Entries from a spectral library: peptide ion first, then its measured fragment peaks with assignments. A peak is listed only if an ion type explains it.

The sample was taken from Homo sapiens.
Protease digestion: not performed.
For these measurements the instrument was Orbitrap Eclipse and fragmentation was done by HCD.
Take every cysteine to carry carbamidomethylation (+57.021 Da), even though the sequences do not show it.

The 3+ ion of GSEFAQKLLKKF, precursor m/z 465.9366
  120.08|0.48 <Imm-F>
  127.05|0.16 <b2-H2O>
  145.06|0.25 <b2>
  166.08|0.10 <y1>
  189.09|0.18 <int(SE-CO)>
  200.10|0.08 <int(AQ)>
  217.08|0.13 <int(SE)>
  242.19|0.08 <int(KL)>
  256.09|0.24 <b3-H2O>
  257.20|0.11 <int(KK)>
  294.18|0.34 <y2>
  347.17|0.08 <int(FAQ)>
  422.27|0.15 <y3>
  444.29|0.13 <y7-NH3(2+)>
  446.93|0.22 <y11(3+)>
  459.93|0.25 <parent-H2O(3+)>
  483.36|0.10 <int(KLLK)>
  488.32|0.44 <y8(2+)>
  553.34|0.09 <y9-NH3(2+)>
  561.85|1.00 <y9(2+)>
  617.37|0.32 <y10-H2O(2+)>
  626.37|0.69 <y10(2+)>
  648.44|0.13 <y5>
  776.53|0.15 <y6>
Confidence: firm